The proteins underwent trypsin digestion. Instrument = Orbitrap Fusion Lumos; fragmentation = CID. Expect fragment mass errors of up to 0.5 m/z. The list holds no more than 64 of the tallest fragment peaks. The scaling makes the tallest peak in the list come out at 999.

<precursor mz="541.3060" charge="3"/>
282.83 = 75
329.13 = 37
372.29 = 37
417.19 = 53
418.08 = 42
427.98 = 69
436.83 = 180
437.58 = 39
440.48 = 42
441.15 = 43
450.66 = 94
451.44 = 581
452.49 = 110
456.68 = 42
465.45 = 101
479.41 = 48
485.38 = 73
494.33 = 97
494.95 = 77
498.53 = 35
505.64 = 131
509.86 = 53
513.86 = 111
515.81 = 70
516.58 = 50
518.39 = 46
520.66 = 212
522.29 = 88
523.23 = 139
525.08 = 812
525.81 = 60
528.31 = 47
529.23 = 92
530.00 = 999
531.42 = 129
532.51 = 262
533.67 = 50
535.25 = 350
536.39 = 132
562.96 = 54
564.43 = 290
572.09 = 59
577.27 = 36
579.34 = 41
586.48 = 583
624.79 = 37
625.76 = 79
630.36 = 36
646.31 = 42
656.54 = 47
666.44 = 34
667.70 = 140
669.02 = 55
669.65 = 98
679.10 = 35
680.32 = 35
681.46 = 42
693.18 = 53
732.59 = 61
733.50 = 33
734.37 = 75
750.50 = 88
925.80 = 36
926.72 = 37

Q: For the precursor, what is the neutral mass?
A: The neutral mass is 1620.896 Da, from (m/z − 1.00728) × 3.

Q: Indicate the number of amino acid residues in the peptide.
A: Length: 9 residues.

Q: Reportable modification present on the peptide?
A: Yes, it is modified: a TMTpro tag on the N-terminus and a TMTpro tag on K9.

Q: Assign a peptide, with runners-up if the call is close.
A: [TMTpro]-HVDSEGEIK[TMTpro] (99%)

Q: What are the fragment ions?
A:
b(4)++	372.29
b(5)++	436.83
y(5)++	440.48
y(1)	451.44
y(1) M+1	452.49
b(6)++	465.45
b(2)-H2O	523.23
b(7)++	530.00
y(7)-H2O++	532.51
p-H2O+++	535.25
y(2)	564.43
b(8)++	586.48
b(3)	656.54
y(4)	750.50

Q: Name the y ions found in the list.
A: y1, y2, y4 and y5.